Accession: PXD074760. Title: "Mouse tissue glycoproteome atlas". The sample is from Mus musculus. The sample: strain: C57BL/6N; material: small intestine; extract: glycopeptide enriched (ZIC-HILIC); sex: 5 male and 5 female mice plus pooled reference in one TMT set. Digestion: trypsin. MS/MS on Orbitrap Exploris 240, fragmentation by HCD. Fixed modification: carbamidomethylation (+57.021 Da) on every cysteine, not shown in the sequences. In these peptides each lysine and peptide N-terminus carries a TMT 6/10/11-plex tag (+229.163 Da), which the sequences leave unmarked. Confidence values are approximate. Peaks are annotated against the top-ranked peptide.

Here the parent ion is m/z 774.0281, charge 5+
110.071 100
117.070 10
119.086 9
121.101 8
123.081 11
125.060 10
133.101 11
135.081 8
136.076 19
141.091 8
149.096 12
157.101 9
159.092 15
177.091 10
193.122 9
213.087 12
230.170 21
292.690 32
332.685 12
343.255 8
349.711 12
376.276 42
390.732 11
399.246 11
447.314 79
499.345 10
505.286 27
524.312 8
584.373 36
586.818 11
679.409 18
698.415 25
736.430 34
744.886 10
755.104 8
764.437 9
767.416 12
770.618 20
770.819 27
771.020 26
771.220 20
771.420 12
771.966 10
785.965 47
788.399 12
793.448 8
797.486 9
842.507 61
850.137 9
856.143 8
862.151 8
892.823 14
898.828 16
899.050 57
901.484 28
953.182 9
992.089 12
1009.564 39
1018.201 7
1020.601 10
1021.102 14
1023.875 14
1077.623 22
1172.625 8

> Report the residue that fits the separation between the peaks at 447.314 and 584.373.
It works out to 137.059, which fits histidine (H) (residue mass 137.059).

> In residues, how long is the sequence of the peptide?
Number of residues: 29.

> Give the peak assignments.
y1 +K at 376.276, y2 +A at 447.314, y3 +H at 584.373, y3(2+) at 292.690, y4 +N at 698.415, y4(2+) at 349.711, y5 +V at 797.486, y5(2+) at 399.246, y7 +PD at 1009.564, y7(2+) at 505.286, y8 +Y at 1172.625, y8(2+) at 586.818, y11(2+) +STQ at 744.886, y12(2+) +S at 788.399, b1 +L at 343.255, b3 +GV at 499.345, b7 at 901.484, b9(2+) +VK at 679.409, b10(2+) +N at 736.430, b11(2+) +V at 785.965, b12(2+) +I at 842.507, b13(2+) +I at 899.050, b14(2+) +W at 992.089, b15(2+) +G at 1020.601, b16(2+) +N at 1077.623, b17(3+) +H at 764.437, b18(3+) +S at 793.448, b20(3+) +ST at 856.143, b21(3+) +Q at 898.828, b22(3+) +Y at 953.182, b24(3+) +PD at 1023.875, y5-17(2+) at 390.732, precursor-17(5+) at 770.618, internal PD at 213.087, imm. H at 110.071, imm. Y at 136.076, imm. W at 159.092, cleaved tag at 230.170, precursor-17(5+) iso1 at 770.819, precursor-17(5+) iso2 at 771.020, precursor-17(5+) iso3 at 771.220, b15(2+) iso1 at 1021.102

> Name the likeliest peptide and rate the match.
1. LGVTADDVKNVIIWGNHSSTQYPDVNHAK, very strong, 99%

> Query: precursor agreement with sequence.
We calculate m/z 774.0219, so the error is +8.0 ppm.

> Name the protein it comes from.
Malate dehydrogenase, cytoplasmic (Mdh1, P14152), residues 171 to 199.

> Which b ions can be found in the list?
b1, b3, b7, b9, b10, b11, b12, b13, b14, b15, b16, b17, b18, b20, b21, b22 and b24.

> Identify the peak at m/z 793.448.
That peak, m/z 793.448, is b18(3+): the first 18 residues (LGVTADDVKNVIIWGNHS), charge 3+.